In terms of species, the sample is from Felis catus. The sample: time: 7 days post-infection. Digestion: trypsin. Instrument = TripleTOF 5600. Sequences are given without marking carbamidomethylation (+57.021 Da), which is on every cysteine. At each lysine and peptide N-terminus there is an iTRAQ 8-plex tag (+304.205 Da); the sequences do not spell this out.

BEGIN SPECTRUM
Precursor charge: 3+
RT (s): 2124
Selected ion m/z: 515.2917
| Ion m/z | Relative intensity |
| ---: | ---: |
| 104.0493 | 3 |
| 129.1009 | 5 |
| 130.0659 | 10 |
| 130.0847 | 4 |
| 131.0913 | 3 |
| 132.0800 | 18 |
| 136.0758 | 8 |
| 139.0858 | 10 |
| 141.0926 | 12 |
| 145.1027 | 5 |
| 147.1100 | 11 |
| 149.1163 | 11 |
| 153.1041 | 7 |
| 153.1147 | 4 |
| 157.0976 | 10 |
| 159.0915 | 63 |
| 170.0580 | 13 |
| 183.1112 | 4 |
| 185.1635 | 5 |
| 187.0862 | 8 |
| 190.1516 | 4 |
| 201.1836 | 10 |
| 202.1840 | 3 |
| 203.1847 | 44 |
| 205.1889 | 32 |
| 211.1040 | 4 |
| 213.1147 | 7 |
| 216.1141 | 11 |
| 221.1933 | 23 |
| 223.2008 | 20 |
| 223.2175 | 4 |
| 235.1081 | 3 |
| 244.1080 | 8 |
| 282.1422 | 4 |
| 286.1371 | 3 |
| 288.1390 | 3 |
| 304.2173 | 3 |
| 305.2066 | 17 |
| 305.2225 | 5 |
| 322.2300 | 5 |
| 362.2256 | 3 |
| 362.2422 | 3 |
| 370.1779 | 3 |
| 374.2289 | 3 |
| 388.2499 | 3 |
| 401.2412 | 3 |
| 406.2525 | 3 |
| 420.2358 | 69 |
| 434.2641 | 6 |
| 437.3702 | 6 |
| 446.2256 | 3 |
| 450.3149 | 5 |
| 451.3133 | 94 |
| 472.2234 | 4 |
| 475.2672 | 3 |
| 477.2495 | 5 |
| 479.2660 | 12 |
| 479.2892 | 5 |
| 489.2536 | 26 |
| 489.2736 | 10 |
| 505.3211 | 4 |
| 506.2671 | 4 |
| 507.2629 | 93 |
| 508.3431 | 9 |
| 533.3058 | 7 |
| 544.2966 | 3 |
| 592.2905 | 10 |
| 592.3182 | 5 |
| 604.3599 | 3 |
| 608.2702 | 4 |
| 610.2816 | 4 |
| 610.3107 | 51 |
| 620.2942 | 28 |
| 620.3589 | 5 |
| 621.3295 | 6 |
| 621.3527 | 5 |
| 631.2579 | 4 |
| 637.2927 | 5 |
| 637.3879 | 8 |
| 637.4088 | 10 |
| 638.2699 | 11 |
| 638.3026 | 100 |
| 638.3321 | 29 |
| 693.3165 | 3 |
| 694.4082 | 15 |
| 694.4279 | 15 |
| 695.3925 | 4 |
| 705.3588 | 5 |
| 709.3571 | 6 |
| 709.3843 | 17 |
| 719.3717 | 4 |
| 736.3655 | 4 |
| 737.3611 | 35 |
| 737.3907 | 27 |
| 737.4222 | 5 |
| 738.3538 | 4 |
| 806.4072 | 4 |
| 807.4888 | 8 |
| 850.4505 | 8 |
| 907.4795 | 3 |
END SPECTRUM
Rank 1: DSMVLGWK (confidence 99%)
Formula: C56[13C]14H114N16[15N]2O18S
Explained intensity: 50%
Backbone bonds with an ion: 7 of 7
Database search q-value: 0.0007
From protein: Myomesin 1 (MYOM1, A0ABI7WGJ8)
Protein positions: 957-964
Peak annotations:
ion	m/z
M immonium	104.0493
W immonium	159.0915
tag ion	305.2066
b1	420.2358
y1	451.3133
a2	479.2660
b2-18	489.2536
b2	507.2629
a3	610.3107
b3-18	620.2942
y2-17	620.3589
y2	637.3879
b3	638.3026
y3	694.4279
b4-18	719.3717
b4	737.3611
y4	807.4888
b5	850.4505
b6	907.4795